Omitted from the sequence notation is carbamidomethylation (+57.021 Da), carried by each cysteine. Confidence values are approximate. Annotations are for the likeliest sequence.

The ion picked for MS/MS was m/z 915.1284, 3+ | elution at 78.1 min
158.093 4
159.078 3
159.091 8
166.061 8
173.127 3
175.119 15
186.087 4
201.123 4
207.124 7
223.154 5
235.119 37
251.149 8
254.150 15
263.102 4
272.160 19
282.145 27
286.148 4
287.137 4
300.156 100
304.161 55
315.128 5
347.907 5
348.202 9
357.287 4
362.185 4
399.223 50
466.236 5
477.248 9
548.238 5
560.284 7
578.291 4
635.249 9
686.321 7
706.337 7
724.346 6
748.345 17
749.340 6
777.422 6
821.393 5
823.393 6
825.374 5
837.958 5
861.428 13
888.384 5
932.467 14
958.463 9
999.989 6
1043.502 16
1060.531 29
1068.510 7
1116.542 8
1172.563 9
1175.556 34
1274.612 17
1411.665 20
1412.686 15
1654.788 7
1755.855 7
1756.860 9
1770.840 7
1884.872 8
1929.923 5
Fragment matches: 175.119 (y1 +R), 304.161 (y2 +E), 548.238 (y4 +ED), 748.345 (y6 +LS), 861.428 (y7 +I), 932.467 (y8 +A), 1060.531 (y9 +Q), 1175.556 (y10 +D), 1274.612 (y11 +V), 1411.665 (y12 +H), 706.337 (y12^2), 1654.788 (y14 +GW), 1755.855 (y15 +T), 1884.872 (y16 +E), 1116.542 (y19^2 +PHL), 300.156 (b3 +[Acetyl]-GSI), 399.223 (b4 +V), 158.093 (y1-NH3), 286.148 (y2-H2O), 287.137 (y2-NH3), 1043.502 (y9-NH3), 282.145 (b3-H2O), 159.078 (a2), 272.160 (a3), 173.127 (internal-SI-CO), 201.123 (internal-SI), 207.124 (internal-PH-CO), 223.154 (internal-HL-CO), 235.119 (internal-PH), 251.149 (internal-HL), 315.128 (internal-DQA), 348.202 (internal-LPH), 477.248 (internal-PHLE), 578.291 (internal-PHLET), 159.091 (immonium W), 1756.860 (y15 M+1)
Leading candidate: [Acetyl]-GSIVLPHLETGWHVDQAILSEDER
Confidence in the match: very strong
Not ruled out: none
Precursor error: +0.8 ppm
Intensity explained: 77%
Backbone bonds with an ion: 16 of 23
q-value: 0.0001
Organism: Madurella mycetomatis
Measured neutral mass: 2742.363 Da
Stretches of unproven order: G1-I3, P6-L8, G11-W12, L19-S20, E21-D22

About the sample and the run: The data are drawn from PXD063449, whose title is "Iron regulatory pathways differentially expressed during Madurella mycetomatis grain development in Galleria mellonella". The sample was taken from Madurella mycetomatis. Recorded for this sample: strain: MM55; material: mycelia; treatment: iron limitation; time: 7 days; medium: iron-deplete yeast nitrogen base with glucose and glutamine, pH 6.5; extract: SDS lysate, FASP tryptic digest. Proteins were digested with trypsin. Tandem mass spectra were obtained on Q Exactive by means of HCD fragmentation.